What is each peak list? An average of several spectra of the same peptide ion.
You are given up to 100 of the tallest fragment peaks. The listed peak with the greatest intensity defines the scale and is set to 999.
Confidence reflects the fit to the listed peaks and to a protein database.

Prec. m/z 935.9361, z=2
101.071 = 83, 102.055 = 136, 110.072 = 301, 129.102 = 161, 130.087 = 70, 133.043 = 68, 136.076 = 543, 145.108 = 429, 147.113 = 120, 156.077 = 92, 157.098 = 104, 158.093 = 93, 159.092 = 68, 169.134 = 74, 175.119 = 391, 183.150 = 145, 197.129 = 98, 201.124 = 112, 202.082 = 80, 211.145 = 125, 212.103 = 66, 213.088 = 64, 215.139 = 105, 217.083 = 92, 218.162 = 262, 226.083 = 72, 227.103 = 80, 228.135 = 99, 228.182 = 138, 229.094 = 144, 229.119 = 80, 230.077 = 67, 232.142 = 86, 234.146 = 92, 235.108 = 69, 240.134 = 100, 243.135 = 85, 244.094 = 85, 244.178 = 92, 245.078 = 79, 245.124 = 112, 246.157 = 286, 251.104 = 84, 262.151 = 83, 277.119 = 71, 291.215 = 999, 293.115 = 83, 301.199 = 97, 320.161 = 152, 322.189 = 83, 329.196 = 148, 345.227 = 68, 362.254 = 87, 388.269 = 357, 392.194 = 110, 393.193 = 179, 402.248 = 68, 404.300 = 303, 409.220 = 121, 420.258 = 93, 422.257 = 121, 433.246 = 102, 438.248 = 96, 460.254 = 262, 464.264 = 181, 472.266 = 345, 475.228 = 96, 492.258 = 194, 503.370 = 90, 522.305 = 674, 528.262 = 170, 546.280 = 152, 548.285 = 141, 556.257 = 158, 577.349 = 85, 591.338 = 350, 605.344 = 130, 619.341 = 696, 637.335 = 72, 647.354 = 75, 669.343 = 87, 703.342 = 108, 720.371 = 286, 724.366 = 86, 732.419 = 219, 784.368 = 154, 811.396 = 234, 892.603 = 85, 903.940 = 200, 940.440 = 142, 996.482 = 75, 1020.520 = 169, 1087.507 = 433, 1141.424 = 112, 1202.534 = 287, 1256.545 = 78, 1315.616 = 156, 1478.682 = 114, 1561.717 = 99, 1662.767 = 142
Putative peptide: [iTRAQ4plex]-TM[Oxidation]YLDFESSDIFSR
ID confidence: near certain, 99%
PTMs: an iTRAQ 4-plex tag on the N-terminus and oxidation on M2 | Chemical formula: C80[13C]3H123N18[15N]O28S | Theoretical neutral mass: 1869.8577 Da | Intensity explained: 41% | Backbone bonds with an ion: 13 of 13 | Taxon: Plasmodium falciparum
Matched peaks: 175.119 y(1); 262.151 y(2); 409.220 y(3); 522.305 y(4); 637.335 y(5); 724.366 y(6); 811.396 y(7); 940.440 y(8); 1087.507 y(9); 1202.534 y(10); 1315.616 y(11); 1478.682 y(12); 246.157 b(1); 393.193 b(2); 556.257 b(3); 669.343 b(4); 784.368 b(5); 158.093 y(1)-17; 245.124 y(2)-17; 392.194 y(3)-17; 1561.717 y(13)-64; 329.196 b(2)-64; 492.258 b(3)-64; 605.344 b(4)-64; 720.371 b(5)-64; 996.482 b(7)-64; 218.162 a(1); 528.262 a(3); 903.940 prec-64(2+); 102.055 Imm-E; 136.076 Imm-Y; 145.108 tag ion

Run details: Species: Plasmodium falciparum. Acquired with HCD fragmentation.